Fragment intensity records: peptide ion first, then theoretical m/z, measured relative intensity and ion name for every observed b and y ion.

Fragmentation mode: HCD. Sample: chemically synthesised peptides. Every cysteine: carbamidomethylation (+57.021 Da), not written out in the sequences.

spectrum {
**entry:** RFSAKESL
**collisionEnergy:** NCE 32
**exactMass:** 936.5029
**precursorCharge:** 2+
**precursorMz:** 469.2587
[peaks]
• 132.10; 380 = y1
• 219.13; 789 = y2
• 295.67; 40 = b5^2+
• 304.18; 40 = b2
• 348.18; 20 = y3
• 360.20; 749 = b6^2+
• 391.21; 100 = b3
• 403.71; 769 = b7^2+
• 462.25; 919 = b4
• 476.27; 50 = y4
• 590.34; 999 = b5
• 634.34; 10 = y6
• 719.38; 559 = b6
• 781.41; 10 = y7
• 806.42; 70 = b7
}

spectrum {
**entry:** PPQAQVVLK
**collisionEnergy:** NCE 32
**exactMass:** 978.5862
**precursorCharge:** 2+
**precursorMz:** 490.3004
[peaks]
• 147.11; 370 = y1
• 195.11; 40 = b2
• 260.20; 290 = y2
• 323.17; 70 = b3
• 359.27; 60 = y3
• 393.25; 10 = y7^2+
• 394.21; 50 = b4
• 441.77; 999 = y8^2+
• 458.33; 30 = y4
• 522.27; 220 = b5
• 586.39; 30 = y5
• 621.34; 490 = b6
• 657.43; 180 = y6
• 720.40; 440 = b7
• 785.49; 140 = y7
• 833.49; 120 = b8
• 882.54; 300 = y8
}

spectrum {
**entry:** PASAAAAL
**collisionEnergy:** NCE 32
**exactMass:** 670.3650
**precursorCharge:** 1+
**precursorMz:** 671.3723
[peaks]
• 169.10; 390 = b2
• 256.13; 280 = b3
• 327.17; 599 = b4
• 398.20; 789 = b5
• 469.24; 999 = b6
• 540.28; 280 = b7
}

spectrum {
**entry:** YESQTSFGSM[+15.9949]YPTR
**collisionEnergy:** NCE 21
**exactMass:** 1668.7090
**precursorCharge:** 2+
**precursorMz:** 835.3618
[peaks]
• 175.12; 70 = y1
• 276.17; 30 = y2
• 293.11; 470 = b2
• 373.22; 549 = y3
• 380.15; 130 = b3
• 508.20; 170 = b4
• 536.28; 280 = y4
• 581.76; 40 = y10^2+
• 609.25; 260 = b5
• 645.79; 110 = y11^2+
• 683.32; 130 = y5
• 689.31; 749 = y12^2+
• 696.28; 120 = b6
• 753.83; 60 = y13^2+
• 770.35; 210 = y6
• 827.37; 999 = y7
• 843.35; 150 = b7
• 900.37; 50 = b8
• 974.44; 549 = y8
• 987.41; 40 = b9
• 1061.47; 689 = y9
• 1134.44; 60 = b10
• 1162.52; 569 = y10
• 1290.58; 80 = y11
• 1297.50; 120 = b11
• 1377.61; 260 = y12
• 1495.60; 20 = b13
}

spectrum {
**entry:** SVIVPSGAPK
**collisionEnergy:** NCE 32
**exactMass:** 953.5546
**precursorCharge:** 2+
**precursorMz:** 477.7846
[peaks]
• 147.11; 10 = y1
• 187.11; 440 = b2
• 244.17; 240 = y2
• 278.66; 170 = y6^2+
• 300.19; 330 = b3
• 315.20; 20 = y3
• 328.19; 10 = y7^2+
• 372.22; 40 = y4
• 399.26; 20 = b4
• 459.26; 40 = y5
• 556.31; 999 = y6
• 655.38; 300 = y7
• 768.46; 400 = y8
}

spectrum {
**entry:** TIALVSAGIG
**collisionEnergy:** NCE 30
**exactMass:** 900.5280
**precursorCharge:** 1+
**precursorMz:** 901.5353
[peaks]
• 189.12; 20 = y2
• 215.14; 250 = b2
• 246.14; 30 = y3
• 286.18; 999 = b3
• 399.26; 639 = b4
• 404.21; 40 = y5
• 498.33; 170 = b5
• 503.28; 30 = y6
• 585.36; 50 = b6
• 656.40; 20 = b7
• 713.42; 150 = b8
• 826.50; 20 = b9
}

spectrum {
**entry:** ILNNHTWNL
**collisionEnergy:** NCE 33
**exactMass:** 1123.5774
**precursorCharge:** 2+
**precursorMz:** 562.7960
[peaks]
• 132.10; 579 = y1
• 227.18; 964 = b2
• 246.14; 561 = y2
• 592.32; 368 = b5
• 670.33; 333 = y5
• 693.37; 719 = b6
• 784.37; 193 = y6
• 879.45; 333 = b7
• 898.42; 999 = y7
• 993.49; 508 = b8
• 1011.50; 543 = y8
}

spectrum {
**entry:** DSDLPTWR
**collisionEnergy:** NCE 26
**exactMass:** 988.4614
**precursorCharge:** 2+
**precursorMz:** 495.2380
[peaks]
• 175.12; 20 = y1
• 203.07; 90 = b2
• 280.15; 70 = y4^2+
• 318.09; 430 = b3
• 336.70; 20 = y5^2+
• 361.20; 10 = y2
• 431.18; 40 = b4
• 462.25; 40 = y3
• 559.30; 999 = y4
• 672.38; 120 = y5
• 787.41; 170 = y6
}

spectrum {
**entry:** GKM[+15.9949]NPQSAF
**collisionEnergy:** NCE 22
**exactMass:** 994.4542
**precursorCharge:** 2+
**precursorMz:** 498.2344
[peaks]
• 166.09; 909 = y1
• 186.12; 160 = b2
• 237.12; 390 = y2
• 324.16; 210 = y3
• 333.16; 60 = b3
• 336.66; 30 = b6^2+
• 380.18; 140 = b7^2+
• 415.69; 999 = b8^2+
• 447.20; 360 = b4
• 544.25; 70 = b5
• 549.27; 480 = y5
• 663.31; 40 = y6
• 672.31; 470 = b6
• 759.35; 360 = b7
• 810.35; 70 = y7
• 830.38; 659 = b8
}

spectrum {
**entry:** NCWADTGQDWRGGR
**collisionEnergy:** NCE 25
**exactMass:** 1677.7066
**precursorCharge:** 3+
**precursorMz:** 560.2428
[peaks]
• 275.08; 240 = b2
• 316.17; 70 = y5^2+
• 461.16; 70 = b3
• 466.23; 50 = y8^2+
• 516.75; 210 = y9^2+
• 532.20; 10 = b4
• 574.27; 270 = y10^2+
• 609.78; 709 = y11^2+
• 631.34; 30 = y5
• 702.82; 999 = y12^2+
• 782.84; 30 = y13^2+
}

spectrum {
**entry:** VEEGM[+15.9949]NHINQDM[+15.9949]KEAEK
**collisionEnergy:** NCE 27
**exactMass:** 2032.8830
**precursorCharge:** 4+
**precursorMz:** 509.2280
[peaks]
• 147.11; 60 = y1
• 229.12; 370 = b2
• 347.19; 20 = y3
• 358.16; 20 = b3
• 376.19; 190 = y6^2+
• 476.24; 30 = y4
• 497.73; 10 = y8^2+
• 540.58; 20 = y13^3+
• 554.75; 50 = y9^2+
• 559.58; 250 = y14^3+
• 602.60; 999 = y15^3+
• 604.33; 20 = y5
• 611.29; 50 = y10^2+
• 642.27; 30 = b11^2+
• 645.61; 509 = y16^3+
• 679.82; 30 = y11^2+
• 736.84; 30 = y12^2+
• 838.87; 80 = y14^2+
• 866.39; 10 = y7
}